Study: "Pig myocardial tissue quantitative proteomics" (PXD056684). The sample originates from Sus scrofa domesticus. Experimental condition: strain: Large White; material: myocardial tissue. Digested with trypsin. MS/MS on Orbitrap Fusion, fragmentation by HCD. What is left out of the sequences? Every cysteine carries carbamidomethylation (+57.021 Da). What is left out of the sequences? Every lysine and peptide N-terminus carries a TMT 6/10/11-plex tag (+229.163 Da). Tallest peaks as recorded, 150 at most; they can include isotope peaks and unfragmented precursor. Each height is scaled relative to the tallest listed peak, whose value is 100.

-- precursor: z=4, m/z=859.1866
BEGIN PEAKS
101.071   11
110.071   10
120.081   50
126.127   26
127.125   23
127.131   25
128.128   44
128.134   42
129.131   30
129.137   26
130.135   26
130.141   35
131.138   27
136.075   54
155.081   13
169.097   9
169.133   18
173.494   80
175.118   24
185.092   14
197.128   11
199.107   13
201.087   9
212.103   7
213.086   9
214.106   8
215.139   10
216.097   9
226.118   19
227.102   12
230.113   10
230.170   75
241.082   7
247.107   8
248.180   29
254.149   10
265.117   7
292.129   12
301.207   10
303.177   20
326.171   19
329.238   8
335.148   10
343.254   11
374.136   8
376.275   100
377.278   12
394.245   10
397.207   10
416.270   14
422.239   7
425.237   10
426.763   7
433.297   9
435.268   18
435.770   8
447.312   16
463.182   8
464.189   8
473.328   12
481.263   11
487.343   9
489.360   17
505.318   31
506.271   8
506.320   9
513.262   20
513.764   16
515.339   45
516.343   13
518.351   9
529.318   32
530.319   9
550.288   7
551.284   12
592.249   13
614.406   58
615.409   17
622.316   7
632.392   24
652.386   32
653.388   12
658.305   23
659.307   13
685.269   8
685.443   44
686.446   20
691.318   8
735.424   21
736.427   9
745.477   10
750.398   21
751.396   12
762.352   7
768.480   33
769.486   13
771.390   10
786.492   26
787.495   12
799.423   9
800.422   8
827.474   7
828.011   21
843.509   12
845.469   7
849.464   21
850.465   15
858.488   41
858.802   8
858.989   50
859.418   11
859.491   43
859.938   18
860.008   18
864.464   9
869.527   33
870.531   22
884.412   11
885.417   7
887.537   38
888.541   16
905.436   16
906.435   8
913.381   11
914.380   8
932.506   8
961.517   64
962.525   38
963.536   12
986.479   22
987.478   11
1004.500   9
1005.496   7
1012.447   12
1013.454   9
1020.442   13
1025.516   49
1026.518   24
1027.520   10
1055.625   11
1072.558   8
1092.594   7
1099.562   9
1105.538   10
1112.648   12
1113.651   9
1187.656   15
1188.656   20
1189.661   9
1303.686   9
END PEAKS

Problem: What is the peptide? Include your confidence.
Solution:
1. VSVVATTPAGPVEAFDFAEYQPEM[+15.9949]FEK (confidence 0.99)

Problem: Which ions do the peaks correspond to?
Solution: 101.071 Q immonium, 120.081 F immonium, 126.127 reporter, 127.125 reporter, 127.131 reporter, 128.128 reporter, 128.134 reporter, 129.131 reporter, 129.137 reporter, 130.135 reporter, 130.141 reporter, 131.138 reporter, 136.075 Y immonium, 226.118 internal PAG, 230.170 tag ion, 254.149 internal GPV, 326.171 internal PVE, 329.238 b1+, 374.136 internal PEM[+15.9949], 376.275 y1+, 377.278 y1+ isotope, 397.207 internal PVEA, 416.270 b2+, 422.239 internal PAGPV, 463.182 internal EAFD, 481.263 y6-CH4SO++, 487.343 a3+, 505.318 y2+, 506.320 y2+ isotope, 513.262 y6++, 513.764 y6++ isotope, 515.339 b3+, 516.343 b3+ isotope, 551.284 internal PAGPVE, 614.406 b4+, 615.409 b4+ isotope, 652.386 y3+, 653.388 y3+ isotope, 659.307 internal PVEAFD, 685.443 b5+, 686.446 b5+ isotope, 735.424 y4-CH4SO+, 736.427 y4-CH4SO+ isotope, 768.480 b6-H2O+, 769.486 b6-H2O+ isotope, 786.492 b6+, 787.495 b6+ isotope, 799.423 y4+, 800.422 y4+ isotope, 864.464 y5-CH4SO+, 869.527 b7-H2O+, 870.531 b7-H2O+ isotope, 887.537 b7+, 888.541 b7+ isotope, 961.517 y6-CH4SO+, 962.525 y6-CH4SO+ isotope, 963.536 y6-CH4SO+ 2nd isotope, 1025.516 y6+, 1026.518 y6+ isotope, 1027.520 y6+ 2nd isotope, 1055.625 b9+, 1112.648 b10+, 1113.651 b10+ isotope
Further peaks fit a co-eluting peptide: ASFTNVIETQFTVSGLTEDQR (3+), giving 175.118 y1+, 303.177 y2+, 750.398 b5+, 849.464 b6+, 905.436 y8+, 1004.500 y9+